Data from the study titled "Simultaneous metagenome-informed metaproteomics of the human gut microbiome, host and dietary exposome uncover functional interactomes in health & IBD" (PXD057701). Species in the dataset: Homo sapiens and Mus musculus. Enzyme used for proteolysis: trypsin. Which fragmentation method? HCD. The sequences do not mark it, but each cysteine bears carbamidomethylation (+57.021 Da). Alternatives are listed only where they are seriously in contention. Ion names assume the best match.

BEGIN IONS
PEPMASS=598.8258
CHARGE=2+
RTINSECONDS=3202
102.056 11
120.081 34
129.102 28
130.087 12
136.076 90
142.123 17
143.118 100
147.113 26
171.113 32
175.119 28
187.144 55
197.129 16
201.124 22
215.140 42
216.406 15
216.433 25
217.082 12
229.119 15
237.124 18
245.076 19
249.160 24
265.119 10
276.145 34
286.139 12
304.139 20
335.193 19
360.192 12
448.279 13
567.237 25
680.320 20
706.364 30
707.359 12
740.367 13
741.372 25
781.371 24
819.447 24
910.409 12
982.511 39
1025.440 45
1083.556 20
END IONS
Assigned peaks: 147.113 = y1 +K, 335.193 = y3 +ST, 448.279 = y4 +I, 706.364 = y6 +EE, 819.447 = y7 +I, 982.511 = y8 +Y, 1083.556 = y9 +T, 215.140 = b2 +IT, 129.102 = y1-H2O, 130.087 = y1-NH3, 197.129 = b2-H2O, 360.192 = b3-H2O, 187.144 = a2, 102.056 = imm(E), 136.076 = imm(Y)
Putative peptide: ITYIEEISTK (0.99)
Molecular formula: C54H89N11O19 | Mass error: +2.9 ppm | Share of listed intensity explained: 42% | Cleavages seen: 7 of 9 | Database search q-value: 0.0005 | Protein match: OTTMUSG00000000712 protein (Serpinb6d, Q3UWK8) | Location: 210-219 | Taxon: Mus musculus | Residues the ladder does not order: S8-T9